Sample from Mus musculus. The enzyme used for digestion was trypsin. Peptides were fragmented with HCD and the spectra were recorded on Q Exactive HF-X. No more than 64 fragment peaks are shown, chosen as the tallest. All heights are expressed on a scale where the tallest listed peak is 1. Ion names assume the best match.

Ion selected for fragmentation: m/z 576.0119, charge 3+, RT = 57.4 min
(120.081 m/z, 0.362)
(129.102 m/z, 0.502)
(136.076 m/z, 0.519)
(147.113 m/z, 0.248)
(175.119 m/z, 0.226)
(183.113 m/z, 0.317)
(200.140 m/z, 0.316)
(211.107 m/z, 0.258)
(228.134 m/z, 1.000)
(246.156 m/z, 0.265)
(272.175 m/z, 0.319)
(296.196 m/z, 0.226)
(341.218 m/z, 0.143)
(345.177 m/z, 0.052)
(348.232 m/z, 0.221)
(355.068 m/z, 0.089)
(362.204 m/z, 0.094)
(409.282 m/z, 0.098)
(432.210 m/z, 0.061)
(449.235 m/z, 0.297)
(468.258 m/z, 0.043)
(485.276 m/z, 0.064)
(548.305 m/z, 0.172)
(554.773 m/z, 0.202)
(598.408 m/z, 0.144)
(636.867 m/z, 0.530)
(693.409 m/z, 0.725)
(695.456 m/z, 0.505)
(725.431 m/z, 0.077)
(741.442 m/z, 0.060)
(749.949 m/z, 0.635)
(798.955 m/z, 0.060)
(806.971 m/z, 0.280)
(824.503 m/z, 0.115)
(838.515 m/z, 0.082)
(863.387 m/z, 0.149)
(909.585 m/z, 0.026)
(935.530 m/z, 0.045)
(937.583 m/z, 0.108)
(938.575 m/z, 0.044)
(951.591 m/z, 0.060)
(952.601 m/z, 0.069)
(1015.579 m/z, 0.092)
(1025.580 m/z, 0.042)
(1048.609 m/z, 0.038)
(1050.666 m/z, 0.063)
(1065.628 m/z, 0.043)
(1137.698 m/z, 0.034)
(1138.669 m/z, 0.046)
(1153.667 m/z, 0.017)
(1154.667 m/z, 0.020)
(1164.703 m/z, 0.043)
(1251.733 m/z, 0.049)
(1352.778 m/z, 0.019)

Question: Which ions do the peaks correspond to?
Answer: y1 = 147.11; y3 = 362.20; y4 = 449.24; y5 = 548.31; y10 = 1015.58; y12^2 = 636.87; y13^2 = 693.41; y14^2 = 749.95; y15^2 = 806.97; b2 = 228.13; b3 = 341.22; y1-H2O = 129.10; y3-NH3 = 345.18; y4-NH3 = 432.21; y11-H2O = 1153.67; y14-NH3^2 = 741.44; b2-NH3 = 211.11; b9-NH3 = 935.53; b10-NH3 = 1048.61; a2 = 200.14; y11-H2O M+1 = 1154.67

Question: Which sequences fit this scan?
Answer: LNILTRPSGILVSNTK
Estimated confidence: very high

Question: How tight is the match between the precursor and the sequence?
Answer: We calculate m/z 576.0122, so the error is -0.6 ppm.

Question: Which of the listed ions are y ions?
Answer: y1, y3, y4, y5, y10, y12, y13, y14 and y15.

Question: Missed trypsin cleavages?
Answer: No missed sites.